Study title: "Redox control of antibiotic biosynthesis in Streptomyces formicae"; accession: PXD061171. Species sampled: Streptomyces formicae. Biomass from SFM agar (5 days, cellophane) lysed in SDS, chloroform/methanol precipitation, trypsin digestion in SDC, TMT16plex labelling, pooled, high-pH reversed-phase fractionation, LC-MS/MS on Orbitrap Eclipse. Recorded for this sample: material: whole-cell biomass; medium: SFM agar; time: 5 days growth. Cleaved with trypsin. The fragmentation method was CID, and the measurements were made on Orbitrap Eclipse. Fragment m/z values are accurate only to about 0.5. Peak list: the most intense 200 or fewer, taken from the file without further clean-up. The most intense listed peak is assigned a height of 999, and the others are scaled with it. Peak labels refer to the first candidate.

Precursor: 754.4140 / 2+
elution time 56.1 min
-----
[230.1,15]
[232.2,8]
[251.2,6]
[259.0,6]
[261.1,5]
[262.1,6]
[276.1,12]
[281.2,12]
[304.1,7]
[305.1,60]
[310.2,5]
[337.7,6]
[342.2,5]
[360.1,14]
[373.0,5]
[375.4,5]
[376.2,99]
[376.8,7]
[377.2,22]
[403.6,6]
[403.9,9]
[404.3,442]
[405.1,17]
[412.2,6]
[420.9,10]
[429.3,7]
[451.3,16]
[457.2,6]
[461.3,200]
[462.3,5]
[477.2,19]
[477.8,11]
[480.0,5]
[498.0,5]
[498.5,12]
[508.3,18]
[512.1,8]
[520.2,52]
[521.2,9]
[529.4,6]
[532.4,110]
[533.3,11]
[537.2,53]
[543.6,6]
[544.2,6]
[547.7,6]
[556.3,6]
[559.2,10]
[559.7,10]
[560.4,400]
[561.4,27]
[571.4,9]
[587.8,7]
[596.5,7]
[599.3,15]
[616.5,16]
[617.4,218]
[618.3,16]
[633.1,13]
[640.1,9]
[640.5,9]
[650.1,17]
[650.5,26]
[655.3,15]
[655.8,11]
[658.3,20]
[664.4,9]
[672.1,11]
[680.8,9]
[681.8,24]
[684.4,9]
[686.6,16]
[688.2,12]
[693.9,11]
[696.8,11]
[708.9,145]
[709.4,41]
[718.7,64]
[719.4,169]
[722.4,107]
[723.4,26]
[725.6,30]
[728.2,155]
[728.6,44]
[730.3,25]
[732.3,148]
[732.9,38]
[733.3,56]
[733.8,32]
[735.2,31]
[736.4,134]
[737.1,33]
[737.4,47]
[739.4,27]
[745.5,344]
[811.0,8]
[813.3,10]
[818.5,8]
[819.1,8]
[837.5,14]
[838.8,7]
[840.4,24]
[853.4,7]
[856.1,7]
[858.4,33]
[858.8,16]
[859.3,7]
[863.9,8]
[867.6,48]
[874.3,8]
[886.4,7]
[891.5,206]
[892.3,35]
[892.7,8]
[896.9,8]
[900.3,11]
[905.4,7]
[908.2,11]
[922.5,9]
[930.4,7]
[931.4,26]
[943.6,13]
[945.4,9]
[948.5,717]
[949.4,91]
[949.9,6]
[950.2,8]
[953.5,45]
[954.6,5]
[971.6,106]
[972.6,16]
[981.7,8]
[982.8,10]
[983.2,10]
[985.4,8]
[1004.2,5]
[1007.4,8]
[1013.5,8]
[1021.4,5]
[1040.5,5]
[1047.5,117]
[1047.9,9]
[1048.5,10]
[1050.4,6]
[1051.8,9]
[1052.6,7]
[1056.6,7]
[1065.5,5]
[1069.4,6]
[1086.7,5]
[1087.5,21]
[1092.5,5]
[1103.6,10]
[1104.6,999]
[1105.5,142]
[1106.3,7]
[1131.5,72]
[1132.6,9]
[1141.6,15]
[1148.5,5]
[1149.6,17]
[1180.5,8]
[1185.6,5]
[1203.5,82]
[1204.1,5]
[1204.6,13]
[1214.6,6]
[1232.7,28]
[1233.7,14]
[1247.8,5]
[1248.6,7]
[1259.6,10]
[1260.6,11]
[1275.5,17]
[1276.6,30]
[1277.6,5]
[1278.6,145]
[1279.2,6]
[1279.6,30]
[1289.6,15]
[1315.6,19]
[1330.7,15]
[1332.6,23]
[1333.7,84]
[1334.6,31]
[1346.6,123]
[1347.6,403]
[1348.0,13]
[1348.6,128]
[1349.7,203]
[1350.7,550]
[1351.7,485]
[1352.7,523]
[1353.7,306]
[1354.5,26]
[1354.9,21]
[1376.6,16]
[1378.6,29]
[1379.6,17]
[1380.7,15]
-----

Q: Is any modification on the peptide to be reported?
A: Yes, it is modified: a TMTpro tag on the N-terminus and carbamidomethylation on C9.

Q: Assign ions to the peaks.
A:
377.2	y3 +TTR
537.2	y4 +C[Carbamidomethyl]
650.5	y5 +I
891.5	y8 +PGS
948.5	y9 +G
1047.5	y10 +V
1104.6	y11 +G
404.3	b1 +[TMTpro]-V
461.3	b2 +G
560.4	b3 +V
617.4	b4 +G
858.4	b7 +PGS
971.6	b8 +I
1131.5	b9 +C[Carbamidomethyl]
1232.7	b10 +T
1333.7	b11 +T
520.2	y4-NH3
719.4	y6-H2O
931.4	y9-NH3
1087.5	y11-NH3
376.2	a1
532.4	a3
745.5	prec-H2O(2+)
405.1	b1 isotope
462.3	b2 isotope
521.2	y4-NH3 isotope
561.4	b3 isotope
618.3	b4 isotope
892.3	y8 isotope
949.4	y9 isotope
972.6	b8 isotope
1105.5	y11 isotope
1132.6	b9 isotope
1233.7	b10 isotope
1334.6	b11 isotope

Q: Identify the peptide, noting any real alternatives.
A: [TMTpro]-VGVGPGSIC[Carbamidomethyl]TTR (confidence 0.99)

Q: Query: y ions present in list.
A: y3, y4, y5, y8, y9, y10 and y11.

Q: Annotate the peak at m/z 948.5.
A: The identity of the m/z 948.5 peak is y9: the last 9 residues (GPGSICTTR), charge 1+.